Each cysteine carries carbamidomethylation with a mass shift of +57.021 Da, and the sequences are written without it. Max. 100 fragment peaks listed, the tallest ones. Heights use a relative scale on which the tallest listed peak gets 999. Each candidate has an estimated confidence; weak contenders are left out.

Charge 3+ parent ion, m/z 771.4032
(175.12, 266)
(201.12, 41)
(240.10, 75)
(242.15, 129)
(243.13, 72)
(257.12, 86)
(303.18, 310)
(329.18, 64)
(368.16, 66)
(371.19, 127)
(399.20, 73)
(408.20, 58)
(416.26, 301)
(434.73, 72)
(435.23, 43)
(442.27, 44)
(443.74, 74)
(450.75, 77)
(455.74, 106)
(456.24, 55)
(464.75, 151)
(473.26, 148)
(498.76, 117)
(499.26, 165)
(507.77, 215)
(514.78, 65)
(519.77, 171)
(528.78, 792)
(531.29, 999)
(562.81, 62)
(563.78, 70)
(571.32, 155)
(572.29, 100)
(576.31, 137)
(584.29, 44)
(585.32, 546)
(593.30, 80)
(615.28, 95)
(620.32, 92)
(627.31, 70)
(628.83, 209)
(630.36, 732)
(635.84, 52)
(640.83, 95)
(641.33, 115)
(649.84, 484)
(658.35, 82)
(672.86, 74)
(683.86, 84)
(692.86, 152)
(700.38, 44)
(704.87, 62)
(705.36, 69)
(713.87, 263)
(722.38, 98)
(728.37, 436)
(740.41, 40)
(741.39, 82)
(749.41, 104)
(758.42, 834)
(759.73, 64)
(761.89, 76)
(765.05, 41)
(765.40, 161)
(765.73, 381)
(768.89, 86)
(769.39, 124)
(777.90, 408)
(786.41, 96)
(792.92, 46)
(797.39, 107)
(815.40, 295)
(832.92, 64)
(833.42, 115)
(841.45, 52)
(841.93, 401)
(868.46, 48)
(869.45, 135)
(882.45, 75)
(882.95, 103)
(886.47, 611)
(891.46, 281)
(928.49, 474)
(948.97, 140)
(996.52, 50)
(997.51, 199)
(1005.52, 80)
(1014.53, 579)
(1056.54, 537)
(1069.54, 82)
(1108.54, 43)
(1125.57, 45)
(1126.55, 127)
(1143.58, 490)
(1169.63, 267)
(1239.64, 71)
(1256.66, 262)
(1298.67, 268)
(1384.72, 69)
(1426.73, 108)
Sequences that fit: {"SQRDQLSLQLEQQQVDLQR": "99%"}
Modified residues: none; Elemental formula: C95H162N32O35; Monoisotopic mass: 2311.1880 Da; Precursor mass error: -0.1 ppm; Share of listed intensity explained: 92%; Bonds covered: 14 of 18; Neutral mass: 2311.188 Da
Assigned peaks:
175.12	y1
201.12	internal LS
242.15	internal QL
243.13	internal LE
257.12	internal QQ
303.18	y2
329.18	internal QLS
371.19	internal QLE
399.20	b7-H2O^2
408.20	b7^2
416.26	y3
434.73	y7-H2O^2
435.23	y7-NH3^2
442.27	internal QLSL
443.74	y7^2
455.74	b8-H2O^2
456.24	b8-NH3^2
464.75	b8^2
498.76	y8-H2O^2
499.26	y8-NH3^2
507.77	y8^2
519.77	b9-H2O^2
528.78	b9^2
531.29	y4
563.78	y9-NH3^2
572.29	y9^2
576.31	b10-H2O^2
585.32	b10^2
615.28	b5
620.32	y10-NH3^2
628.83	y10^2
630.36	y5
640.83	b11-H2O^2
641.33	b11-NH3^2
649.84	b11^2
683.86	y11-H2O^2
692.86	y11^2
700.38	a6
704.87	b12-H2O^2
705.36	b12-NH3^2
713.87	b12^2
728.37	b6
740.41	y6-H2O
741.39	y6-NH3
749.41	y12^2
758.42	y6
765.40	parent-H2O^3
765.73	parent-NH3^3
768.89	b13-H2O^2
769.39	b13-NH3^2
777.90	b13^2
792.92	y13^2
797.39	b7-H2O
815.40	b7
832.92	b14-H2O^2
833.42	b14-NH3^2
841.93	b14^2
868.46	y7-H2O
869.45	y7-NH3
882.45	b15-H2O^2
882.95	b15-NH3^2
886.47	y7
891.46	b15^2
928.49	b8
948.97	b16^2
996.52	y8-H2O
997.51	y8-NH3
1005.52	b17^2
1014.53	y8
1056.54	b9
1069.54	b18^2
1125.57	y9-H2O
1126.55	y9-NH3
1143.58	y9
1169.63	b10
1239.64	y10-NH3
1256.66	y10
1298.67	b11
1384.72	y11
1426.73	b12

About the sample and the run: Conditions of this sample: run type: standard. Fragmentation by HCD. Source: synthetic peptides.